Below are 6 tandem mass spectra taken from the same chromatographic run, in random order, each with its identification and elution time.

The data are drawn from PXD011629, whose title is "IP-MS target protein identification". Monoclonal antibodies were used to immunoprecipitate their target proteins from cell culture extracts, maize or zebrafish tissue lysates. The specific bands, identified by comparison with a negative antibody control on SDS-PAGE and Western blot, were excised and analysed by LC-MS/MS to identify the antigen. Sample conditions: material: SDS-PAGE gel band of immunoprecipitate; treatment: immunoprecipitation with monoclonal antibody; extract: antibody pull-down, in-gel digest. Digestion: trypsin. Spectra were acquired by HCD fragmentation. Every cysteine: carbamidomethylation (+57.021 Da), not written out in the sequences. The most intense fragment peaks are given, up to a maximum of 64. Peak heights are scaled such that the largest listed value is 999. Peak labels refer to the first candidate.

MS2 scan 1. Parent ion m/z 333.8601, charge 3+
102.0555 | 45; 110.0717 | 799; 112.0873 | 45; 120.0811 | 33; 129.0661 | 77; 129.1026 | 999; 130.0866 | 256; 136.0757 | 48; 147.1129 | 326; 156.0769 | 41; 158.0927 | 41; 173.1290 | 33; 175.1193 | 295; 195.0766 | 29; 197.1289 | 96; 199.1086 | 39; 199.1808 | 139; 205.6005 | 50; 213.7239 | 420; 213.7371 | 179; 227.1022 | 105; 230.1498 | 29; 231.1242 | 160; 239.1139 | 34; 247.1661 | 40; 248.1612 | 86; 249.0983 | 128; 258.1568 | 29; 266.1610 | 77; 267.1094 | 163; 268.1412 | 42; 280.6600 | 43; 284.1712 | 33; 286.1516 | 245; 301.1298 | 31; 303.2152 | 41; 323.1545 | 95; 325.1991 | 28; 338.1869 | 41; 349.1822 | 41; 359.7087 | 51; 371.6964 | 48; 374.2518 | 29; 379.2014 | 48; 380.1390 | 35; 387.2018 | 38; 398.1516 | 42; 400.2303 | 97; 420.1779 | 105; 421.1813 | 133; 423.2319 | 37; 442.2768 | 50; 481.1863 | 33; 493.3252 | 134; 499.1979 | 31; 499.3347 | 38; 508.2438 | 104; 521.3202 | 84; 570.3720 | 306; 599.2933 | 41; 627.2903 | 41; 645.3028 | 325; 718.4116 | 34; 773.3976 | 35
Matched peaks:
- 147.1129: y1 +K
- 248.1612: y2 +T
- 379.2014: y3 +M
- 508.2438: y4 +E
- 645.3028: y5 +H
- 323.1545: y5^2
- 773.3976: y6 +K
- 387.2018: y6^2
- 129.1026: y1-H2O
- 130.0866: y1-NH3
- 230.1498: y2-H2O
- 627.2903: y5-H2O
- 199.1808: a2
- 380.1390: internal-HEM-H2O
- 398.1516: internal-HEM
- 499.1979: internal-HEMT
- 102.0555: immonium E
- 110.0717: immonium H
Possible sequences:
* LIKHEMTK (firm)
Eluted at 19.9 min

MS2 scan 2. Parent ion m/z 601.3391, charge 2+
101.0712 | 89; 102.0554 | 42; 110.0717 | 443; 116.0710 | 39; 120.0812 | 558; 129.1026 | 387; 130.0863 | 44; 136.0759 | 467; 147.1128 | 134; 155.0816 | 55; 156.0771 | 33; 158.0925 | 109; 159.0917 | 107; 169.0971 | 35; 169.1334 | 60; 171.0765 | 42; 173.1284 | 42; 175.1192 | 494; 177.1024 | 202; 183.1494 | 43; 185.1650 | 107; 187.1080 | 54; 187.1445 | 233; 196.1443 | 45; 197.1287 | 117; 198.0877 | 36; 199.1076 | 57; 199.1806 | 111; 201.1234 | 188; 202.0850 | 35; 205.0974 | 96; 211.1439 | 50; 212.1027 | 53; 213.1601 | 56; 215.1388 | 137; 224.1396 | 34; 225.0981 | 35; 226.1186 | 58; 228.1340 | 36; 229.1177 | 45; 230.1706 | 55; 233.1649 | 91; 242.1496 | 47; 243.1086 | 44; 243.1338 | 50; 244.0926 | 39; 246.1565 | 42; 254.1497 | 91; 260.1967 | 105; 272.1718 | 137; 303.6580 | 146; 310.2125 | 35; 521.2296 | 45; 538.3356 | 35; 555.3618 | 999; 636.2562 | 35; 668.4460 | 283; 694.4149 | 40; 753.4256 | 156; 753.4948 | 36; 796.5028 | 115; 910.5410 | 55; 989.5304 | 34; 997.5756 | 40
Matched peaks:
- 175.1192: y1 +R
- 246.1565: y2 +A
- 555.3618: y5 +PLV
- 668.4460: y6 +I
- 796.5028: y7 +Q
- 910.5410: y8 +N
- 997.5756: y9 +S
- 205.0974: b2 +GF
- 158.0925: y1-NH3
- 538.3356: y5-NH3
- 177.1024: a2
- 310.2125: internal-PLV
- 101.0712: immonium Q
- 120.0812: immonium F
Possible sequences:
* GFSNQIPLVAR (firm)
Eluted at 44.5 min

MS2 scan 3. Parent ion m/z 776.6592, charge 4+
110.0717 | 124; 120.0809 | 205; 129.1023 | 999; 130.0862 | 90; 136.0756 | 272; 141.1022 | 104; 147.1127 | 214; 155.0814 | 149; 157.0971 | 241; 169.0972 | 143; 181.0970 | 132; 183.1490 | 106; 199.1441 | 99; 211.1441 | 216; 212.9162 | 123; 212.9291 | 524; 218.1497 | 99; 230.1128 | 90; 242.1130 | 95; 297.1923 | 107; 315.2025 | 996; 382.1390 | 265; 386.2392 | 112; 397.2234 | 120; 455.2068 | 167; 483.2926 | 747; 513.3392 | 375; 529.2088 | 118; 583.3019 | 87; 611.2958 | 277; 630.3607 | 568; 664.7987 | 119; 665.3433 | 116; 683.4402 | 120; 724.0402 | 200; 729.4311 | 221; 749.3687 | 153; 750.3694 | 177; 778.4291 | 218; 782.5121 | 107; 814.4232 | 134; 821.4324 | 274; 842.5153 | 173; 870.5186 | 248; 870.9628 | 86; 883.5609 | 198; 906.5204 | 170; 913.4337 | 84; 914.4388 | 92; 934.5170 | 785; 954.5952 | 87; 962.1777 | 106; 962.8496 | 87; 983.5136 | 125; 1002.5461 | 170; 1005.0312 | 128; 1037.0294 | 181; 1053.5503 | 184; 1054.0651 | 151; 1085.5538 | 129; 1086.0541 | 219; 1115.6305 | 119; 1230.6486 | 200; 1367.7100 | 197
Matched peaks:
- 147.1127: y1 +K
- 218.1497: y2 +A
- 315.2025: y3 +P
- 386.2392: y4 +A
- 483.2926: y5 +P
- 630.3607: y6 +F
- 729.4311: y7 +V
- 842.5153: y8 +L
- 1002.5461: y9 +C
- 1115.6305: y10 +L
- 1230.6486: y11 +D
- 1367.7100: y12 +H
- 814.4232: y14^2 +M(ox)I
- 870.9628: y15^2 +I
- 1037.0294: y19^2
- 1085.5538: y20^2 +P
- 724.0402: y20^3
- 157.0971: b2 +GV
- 611.2958: b6
- 821.4324: b8 +PL
- 934.5170: b9 +L
- 130.0862: y1-NH3
- 297.1923: y3-H2O
- 1005.0312: y19-CH4SO^2
- 1053.5503: y20-CH4SO^2
- 870.5186: b9-CH4SO
- 129.1023: a2
- 583.3019: a6
- 906.5204: a9
- 141.1022: internal-PA-CO
- 155.0814: internal-PG
- 169.0972: internal-PA
- 183.1490: internal-PL-CO
- 211.1441: internal-PL
- 242.1130: internal-PGS
- 455.2068: internal-AM(ox)VH
- 110.0717: immonium H
- 120.0809: immonium F
- 1086.0541: y20^2 M+1
Possible sequences:
* GVAM(ox)VHPLLPGSSTIM(ox)IHDLCLVFPAPAK (firm)
Eluted at 58.9 min

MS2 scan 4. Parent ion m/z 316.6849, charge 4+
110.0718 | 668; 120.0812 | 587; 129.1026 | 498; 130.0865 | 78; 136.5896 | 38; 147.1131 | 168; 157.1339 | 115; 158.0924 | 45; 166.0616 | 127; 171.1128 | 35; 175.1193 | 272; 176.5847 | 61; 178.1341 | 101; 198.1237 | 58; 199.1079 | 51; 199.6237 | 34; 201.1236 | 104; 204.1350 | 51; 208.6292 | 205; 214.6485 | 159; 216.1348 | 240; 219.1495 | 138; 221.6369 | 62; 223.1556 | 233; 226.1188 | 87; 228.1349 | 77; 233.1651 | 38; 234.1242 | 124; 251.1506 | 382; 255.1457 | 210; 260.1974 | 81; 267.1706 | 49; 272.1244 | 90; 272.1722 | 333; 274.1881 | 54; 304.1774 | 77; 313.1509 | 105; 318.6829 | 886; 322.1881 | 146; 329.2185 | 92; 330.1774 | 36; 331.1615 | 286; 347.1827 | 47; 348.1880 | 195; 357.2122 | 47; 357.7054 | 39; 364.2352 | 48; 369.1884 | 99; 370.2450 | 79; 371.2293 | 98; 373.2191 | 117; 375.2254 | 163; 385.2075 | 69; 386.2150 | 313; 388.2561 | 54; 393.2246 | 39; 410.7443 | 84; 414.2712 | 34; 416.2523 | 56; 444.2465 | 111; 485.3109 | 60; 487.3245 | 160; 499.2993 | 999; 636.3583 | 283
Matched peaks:
- 175.1193: y1 +R
- 272.1722: y2 +P
- 136.5896: y2^2
- 386.2150: y3 +N
- 499.2993: y4 +L
- 636.3583: y5 +H
- 318.6829: y5^2
- 375.2254: y6^2 +L
- 410.7443: y7^2 +A
- 216.1348: b2 +SK
- 331.1615: b3 +D
- 444.2465: b4 +I
- 158.0924: y1-NH3
- 255.1457: y2-NH3
- 369.1884: y3-NH3
- 198.1237: b2-H2O
- 199.1079: b2-NH3
- 313.1509: b3-H2O
- 416.2523: a4
- 223.1556: internal-LH-CO
- 228.1349: internal-LN
- 251.1506: internal-LH
- 322.1881: internal-ALH
- 357.2122: internal-KDI
- 364.2352: internal-LHL
- 110.0718: immonium H
Possible sequences:
* SKDIALHLNPR (firm)
Eluted at 29.2 min

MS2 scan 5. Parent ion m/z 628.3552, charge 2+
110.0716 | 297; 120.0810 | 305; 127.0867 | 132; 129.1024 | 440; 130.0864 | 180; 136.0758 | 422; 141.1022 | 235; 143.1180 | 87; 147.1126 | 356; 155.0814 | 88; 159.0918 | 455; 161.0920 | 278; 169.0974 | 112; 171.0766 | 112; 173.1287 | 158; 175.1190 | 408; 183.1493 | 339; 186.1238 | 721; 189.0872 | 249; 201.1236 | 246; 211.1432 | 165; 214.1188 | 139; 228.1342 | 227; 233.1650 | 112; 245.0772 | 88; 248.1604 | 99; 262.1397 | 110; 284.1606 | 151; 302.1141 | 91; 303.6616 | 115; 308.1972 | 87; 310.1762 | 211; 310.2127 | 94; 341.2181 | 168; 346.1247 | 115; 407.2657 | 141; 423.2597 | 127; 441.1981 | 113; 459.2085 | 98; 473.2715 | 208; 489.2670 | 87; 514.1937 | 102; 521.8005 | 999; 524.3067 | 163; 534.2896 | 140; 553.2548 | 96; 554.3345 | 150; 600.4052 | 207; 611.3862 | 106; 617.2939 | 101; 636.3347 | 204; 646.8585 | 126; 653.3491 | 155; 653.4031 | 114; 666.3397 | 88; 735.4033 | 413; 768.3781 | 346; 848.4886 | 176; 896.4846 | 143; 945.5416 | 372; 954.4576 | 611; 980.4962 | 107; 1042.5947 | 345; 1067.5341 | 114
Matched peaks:
- 147.1126: y1 +K
- 262.1397: y2 +D
- 489.2670: y4 +VQ
- 636.3347: y5 +F
- 735.4033: y6 +V
- 848.4886: y7 +I
- 945.5416: y8 +P
- 473.2715: y8^2
- 1042.5947: y9 +P
- 521.8005: y9^2
- 214.1188: b2 +NV
- 129.1024: y1-H2O
- 130.0864: y1-NH3
- 186.1238: a2
- 308.1972: internal-PPI
- 310.2127: internal-PIV
- 407.2657: internal-VPPI
- 554.3345: internal-PPIVF
- 653.4031: internal-PPIVFV
- 120.0810: immonium F
Possible sequences:
* NVPPIVFVQDK (firm)
Likely interfering peptide: TSIWDETLYK, 2+, precursor 628.31. Ions: b2 189.0872, y2 310.1762, y3 423.2597, y4 524.3067, y5 653.3491, y6 768.3781, y7 954.4576, y8 1067.5341
Eluted at 47.5 min

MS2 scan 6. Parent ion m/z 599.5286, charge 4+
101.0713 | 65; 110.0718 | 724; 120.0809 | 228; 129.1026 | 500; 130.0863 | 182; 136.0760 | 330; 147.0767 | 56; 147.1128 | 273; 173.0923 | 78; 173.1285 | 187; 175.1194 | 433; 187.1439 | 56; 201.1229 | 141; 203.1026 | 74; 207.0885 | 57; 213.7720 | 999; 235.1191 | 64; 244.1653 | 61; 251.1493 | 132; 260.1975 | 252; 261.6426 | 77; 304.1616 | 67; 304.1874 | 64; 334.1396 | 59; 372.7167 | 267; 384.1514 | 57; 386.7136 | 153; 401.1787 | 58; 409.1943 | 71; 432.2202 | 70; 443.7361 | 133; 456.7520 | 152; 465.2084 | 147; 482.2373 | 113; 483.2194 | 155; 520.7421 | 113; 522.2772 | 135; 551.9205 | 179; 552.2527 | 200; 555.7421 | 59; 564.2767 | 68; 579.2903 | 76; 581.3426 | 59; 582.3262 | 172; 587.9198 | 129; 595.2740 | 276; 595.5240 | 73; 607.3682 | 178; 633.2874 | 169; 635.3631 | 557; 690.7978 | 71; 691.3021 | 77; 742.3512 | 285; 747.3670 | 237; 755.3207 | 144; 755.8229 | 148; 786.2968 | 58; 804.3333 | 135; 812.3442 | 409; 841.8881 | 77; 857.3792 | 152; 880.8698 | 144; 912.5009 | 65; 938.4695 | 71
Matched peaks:
- 175.1194: y1 +R
- 304.1616: y2 +E
- 432.2202: y3 +Q
- 579.2903: y4 +F
- 742.3512: y5 +Y
- 857.3792: y6 +D
- 633.2874: y9^2 +RHD
- 690.7978: y10^2 +D
- 755.3207: y11^2 +E
- 812.3442: y12^2 +N
- 880.8698: y13^2 +H
- 409.1943: b3 +HRD
- 522.2772: b4 +L
- 261.6426: b4^2
- 635.3631: b5 +L
- 386.7136: b6^2 +H
- 443.7361: b7^2 +N
- 551.9205: b13^3
- 607.3682: a5
- 595.2740: prec-NH3^4
- 251.1493: internal-LH
- 401.1787: internal-EDR
- 101.0713: immonium Q
- 110.0718: immonium H
- 120.0809: immonium F
- 136.0760: immonium Y
- 552.2527: b13^3 M+1
- 595.5240: prec-NH3^4 M+1
- 691.3021: y10^2 M+1
- 755.8229: y11^2 M+1
Possible sequences:
* HRDLLHNEDRHDDYFQER (firm)
Eluted at 29.0 min